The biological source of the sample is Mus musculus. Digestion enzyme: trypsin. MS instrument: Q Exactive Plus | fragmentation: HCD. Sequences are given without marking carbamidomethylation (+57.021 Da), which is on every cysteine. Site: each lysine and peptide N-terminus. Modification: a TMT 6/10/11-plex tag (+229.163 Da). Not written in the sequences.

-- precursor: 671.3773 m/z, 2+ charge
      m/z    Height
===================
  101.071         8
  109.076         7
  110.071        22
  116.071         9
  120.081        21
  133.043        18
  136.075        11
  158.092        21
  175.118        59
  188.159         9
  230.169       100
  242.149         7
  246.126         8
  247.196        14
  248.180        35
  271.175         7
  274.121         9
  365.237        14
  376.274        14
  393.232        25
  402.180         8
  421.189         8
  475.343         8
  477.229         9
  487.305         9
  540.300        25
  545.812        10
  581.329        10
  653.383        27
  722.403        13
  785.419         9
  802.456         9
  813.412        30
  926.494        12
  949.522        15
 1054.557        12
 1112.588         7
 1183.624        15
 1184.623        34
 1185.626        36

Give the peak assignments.
175.118 -> y1+, 802.456 -> y6+, 949.522 -> y7+, 393.232 -> b1+, 540.300 -> b2+, 653.383 -> b3+, 813.412 -> b4+, 926.494 -> b5+, 1054.557 -> b6+, 158.092 -> y1-NH3+, 271.175 -> y2-NH3+, 365.237 -> a1+, 785.419 -> a4+, 242.149 -> internal LQ, 246.126 -> internal LC-CO, 274.121 -> internal LC, 402.180 -> internal CLQ, 421.189 -> internal FLC, 101.071 -> immonium Q, 120.081 -> immonium F, 133.043 -> immonium C(cam), 136.075 -> immonium Y, 230.169 -> tag ion

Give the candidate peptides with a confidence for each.
YFLCLQLR (prob. 99%)